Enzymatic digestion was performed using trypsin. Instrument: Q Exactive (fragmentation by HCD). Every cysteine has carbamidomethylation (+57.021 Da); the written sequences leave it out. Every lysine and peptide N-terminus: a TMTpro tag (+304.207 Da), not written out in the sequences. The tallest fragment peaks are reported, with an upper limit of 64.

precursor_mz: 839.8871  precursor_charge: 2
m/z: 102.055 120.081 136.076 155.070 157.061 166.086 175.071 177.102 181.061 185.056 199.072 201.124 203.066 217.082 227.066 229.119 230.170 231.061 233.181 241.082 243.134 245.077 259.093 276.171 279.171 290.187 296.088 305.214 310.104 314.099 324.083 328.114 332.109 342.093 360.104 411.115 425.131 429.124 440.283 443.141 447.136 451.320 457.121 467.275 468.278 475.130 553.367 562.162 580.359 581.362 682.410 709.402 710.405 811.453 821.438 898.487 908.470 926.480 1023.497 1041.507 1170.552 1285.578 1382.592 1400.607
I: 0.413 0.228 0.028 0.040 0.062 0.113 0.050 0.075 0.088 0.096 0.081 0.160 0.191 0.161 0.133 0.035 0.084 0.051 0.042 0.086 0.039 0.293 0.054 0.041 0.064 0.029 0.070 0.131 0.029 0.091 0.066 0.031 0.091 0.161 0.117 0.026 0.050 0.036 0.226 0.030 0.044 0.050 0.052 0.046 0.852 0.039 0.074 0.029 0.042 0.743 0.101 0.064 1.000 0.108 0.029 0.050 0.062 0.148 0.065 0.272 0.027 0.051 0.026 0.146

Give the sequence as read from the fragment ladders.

The precursor ion at m/z 839.8871 carries charge 2+, so its neutral mass is 1677.760 Da.

Start at 1.007 (a proton) and follow the b series from the N-terminus:
b1 468.278: +467.271 = Y with the terminal +304.21
b2 581.362: +113.084 = L/I
b3 710.405: +129.043 = E
b5 926.480: +216.075 = a gap (could be D + T, or E + S, in either order)
b6 1041.507: +115.027 = D
b7 1170.552: +129.045 = E
b8 1285.578: +115.026 = D
b9 1400.607: +115.029 = D
Between the last b ion and the whole peptide (MH+ - H2O): 260.15 = a gap (could be F + L/I, in either order)

Combined: YLE[gap 216.075]DEDD[gap 260.15]. These steps give only the mass of each gap. L stands for leucine or isoleucine, which have the same mass.

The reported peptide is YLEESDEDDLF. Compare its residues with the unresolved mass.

216.075: ES, 216.075 by calculation
260.15: LF, 260.152 by calculation
Peptide mass: 1677.758 Da (calculated).

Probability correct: 99%
Labelled peaks:
166.086  y1
279.171  y2
468.278  b1
581.362  b2
710.405  b3
926.480  b5
1041.507  b6
1170.552  b7
1285.578  b8
1400.607  b9
821.438  b4-18
908.470  b5-18
1023.497  b6-18
1382.592  b9-18
440.283  a1
553.367  a2
682.410  a3
898.487  a5
175.071  int(SD-28)
185.056  int(SD-18)
199.072  int(ES-18)
201.124  int(DL-28)
203.066  int(SD)
217.082  int(ES)
227.066  int(DE-18)
229.119  int(DL)
231.061  int(DD)
241.082  int(EE-18)
243.134  int(LE)
245.077  int(DE)
259.093  int(EE)
314.099  int(ESD-18)
332.109  int(ESD)
342.093  int(DED-18)
360.104  int(DED)
447.136  int(SDED)
475.130  int(DEDD)
102.055  Imm-E
120.081  Imm-F
136.076  Imm-Y
305.214  tag ion